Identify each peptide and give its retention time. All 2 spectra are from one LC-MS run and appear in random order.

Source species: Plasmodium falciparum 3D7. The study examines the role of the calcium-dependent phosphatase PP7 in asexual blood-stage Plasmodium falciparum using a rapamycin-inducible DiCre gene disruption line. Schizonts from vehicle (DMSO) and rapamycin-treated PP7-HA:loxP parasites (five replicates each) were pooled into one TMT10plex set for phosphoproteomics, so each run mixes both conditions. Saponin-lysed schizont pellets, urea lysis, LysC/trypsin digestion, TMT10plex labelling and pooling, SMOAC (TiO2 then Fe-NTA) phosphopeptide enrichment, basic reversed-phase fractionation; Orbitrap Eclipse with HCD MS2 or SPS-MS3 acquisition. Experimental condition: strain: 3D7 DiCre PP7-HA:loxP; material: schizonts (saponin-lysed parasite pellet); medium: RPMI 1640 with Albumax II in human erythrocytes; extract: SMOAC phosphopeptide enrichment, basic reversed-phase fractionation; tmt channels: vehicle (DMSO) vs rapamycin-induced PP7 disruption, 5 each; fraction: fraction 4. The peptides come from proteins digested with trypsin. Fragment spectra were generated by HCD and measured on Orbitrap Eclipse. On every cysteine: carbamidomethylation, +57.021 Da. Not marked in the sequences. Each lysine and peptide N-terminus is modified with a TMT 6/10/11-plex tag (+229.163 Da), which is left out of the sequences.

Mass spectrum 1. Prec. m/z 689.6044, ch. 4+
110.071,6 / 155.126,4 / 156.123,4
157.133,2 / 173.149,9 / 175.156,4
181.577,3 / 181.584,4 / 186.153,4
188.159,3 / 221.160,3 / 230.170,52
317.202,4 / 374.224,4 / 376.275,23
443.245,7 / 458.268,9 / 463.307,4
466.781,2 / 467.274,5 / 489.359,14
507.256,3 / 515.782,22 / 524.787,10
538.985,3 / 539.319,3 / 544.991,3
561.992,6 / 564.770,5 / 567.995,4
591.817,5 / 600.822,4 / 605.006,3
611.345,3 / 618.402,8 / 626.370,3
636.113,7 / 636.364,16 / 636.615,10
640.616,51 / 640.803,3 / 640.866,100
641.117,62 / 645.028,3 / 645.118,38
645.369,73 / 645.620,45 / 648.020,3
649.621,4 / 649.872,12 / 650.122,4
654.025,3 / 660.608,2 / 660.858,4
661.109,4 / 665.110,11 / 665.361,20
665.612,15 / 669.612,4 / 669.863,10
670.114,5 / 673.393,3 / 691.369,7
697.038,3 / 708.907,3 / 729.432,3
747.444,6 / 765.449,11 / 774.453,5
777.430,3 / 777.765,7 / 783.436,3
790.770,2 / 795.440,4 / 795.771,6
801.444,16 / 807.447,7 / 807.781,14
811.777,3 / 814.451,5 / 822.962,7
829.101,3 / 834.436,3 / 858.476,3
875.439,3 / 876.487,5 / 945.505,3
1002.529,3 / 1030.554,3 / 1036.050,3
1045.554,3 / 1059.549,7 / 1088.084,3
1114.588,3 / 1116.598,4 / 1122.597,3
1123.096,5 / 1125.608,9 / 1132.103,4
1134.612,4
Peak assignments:
mz,ion
376.28,y1 +K
489.36,y2 +I
618.40,y3 +E
747.44,y4 +E
876.49,y5 +E
317.20,b1 +S
374.22,b2 +G
507.26,b5++ +S(ph)KD
564.77,b6++ +D
729.43,y4-H2O
858.48,y5-H2O
945.51,y6-H3PO4
1002.53,y7-H3PO4
1059.55,y8-H3PO4
708.91,y9-H3PO4++
765.45,y10-H3PO4++
822.96,y11-H3PO4++
443.25,b3-H3PO4
458.27,b5-H3PO4++
1030.55,b6-H3PO4
515.78,b6-H3PO4++
665.11,precursor-H3PO4++++
230.17,tag ion
665.36,precursor-H3PO4++++ isotope
665.61,precursor-H3PO4++++ 2nd isotope
Proposed peptides:
- SGS(ph)KDDIKGGS(ph)EEEIK (confident)
tR = 66.9 min

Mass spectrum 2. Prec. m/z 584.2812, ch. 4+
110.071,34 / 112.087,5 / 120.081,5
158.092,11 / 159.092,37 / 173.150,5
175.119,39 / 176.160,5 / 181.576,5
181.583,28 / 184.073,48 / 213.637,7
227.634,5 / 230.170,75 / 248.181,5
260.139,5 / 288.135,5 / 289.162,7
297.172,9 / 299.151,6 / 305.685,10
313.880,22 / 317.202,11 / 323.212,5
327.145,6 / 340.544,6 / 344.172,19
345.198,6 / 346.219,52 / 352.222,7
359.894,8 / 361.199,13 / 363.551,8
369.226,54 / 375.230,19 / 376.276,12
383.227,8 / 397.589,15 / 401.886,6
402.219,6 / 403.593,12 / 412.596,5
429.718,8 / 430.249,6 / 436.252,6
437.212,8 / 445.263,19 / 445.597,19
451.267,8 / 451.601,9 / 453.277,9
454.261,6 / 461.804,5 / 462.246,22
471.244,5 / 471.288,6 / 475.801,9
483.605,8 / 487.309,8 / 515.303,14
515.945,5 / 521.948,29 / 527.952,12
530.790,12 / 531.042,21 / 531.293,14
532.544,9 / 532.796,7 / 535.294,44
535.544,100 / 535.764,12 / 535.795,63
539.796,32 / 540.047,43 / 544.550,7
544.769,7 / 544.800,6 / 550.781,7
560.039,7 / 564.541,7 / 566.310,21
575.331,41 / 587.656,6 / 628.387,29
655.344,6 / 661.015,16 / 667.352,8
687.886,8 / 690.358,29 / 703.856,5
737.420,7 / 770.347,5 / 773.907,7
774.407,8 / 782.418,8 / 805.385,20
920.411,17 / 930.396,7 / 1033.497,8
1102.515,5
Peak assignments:
mz,ion
175.12,y1 +R
361.20,y2 +W
462.25,y3 +T
575.33,y4 +L
690.36,y5 +D
805.39,y6 +D
920.41,y7 +D
1033.50,y8 +I
317.20,b1 +S
454.26,b2 +H
227.63,b2++
305.69,b3++ +R
323.21,b4+++ +K
158.09,y1-NH3
344.17,y2-NH3
1102.52,y9-H3PO4
436.25,b2-H2O
297.17,b3-NH3++
475.80,b4-NH3++
110.07,imm H
112.09,imm R-NH3
159.09,imm W
230.17,tag ion
Proposed peptides:
- SHRKS(ph)S(ph)IDDDLTWR (confident)
tR = 91.0 min